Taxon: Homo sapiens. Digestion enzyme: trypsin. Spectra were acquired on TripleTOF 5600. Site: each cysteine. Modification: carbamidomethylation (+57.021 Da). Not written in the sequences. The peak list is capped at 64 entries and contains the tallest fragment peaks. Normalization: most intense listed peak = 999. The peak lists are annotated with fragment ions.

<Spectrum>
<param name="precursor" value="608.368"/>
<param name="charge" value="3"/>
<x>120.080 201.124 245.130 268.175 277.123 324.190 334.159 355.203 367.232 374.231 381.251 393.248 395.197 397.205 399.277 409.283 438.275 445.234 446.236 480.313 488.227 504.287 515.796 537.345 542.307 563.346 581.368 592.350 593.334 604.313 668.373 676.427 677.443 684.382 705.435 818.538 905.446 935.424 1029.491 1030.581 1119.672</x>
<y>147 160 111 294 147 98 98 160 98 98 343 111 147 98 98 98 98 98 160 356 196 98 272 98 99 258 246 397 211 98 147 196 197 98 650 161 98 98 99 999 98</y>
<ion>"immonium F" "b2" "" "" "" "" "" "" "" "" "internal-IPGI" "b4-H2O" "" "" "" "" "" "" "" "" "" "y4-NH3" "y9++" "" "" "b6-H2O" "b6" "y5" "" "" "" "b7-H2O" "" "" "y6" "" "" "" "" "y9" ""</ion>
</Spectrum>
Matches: {"VTIPGILVPDLIAFNLK": 0.90}
Mods: none
Monoisotopic mass: 1822.0968 Da
Protein: WD repeat and coiled-coil-containing protein (WDCP, Q9H6R7)
Observed mass: 1822.082 Da
Order taken from the database: V1-T2, I3-I6, L7-V8, P9-L11, A13-K17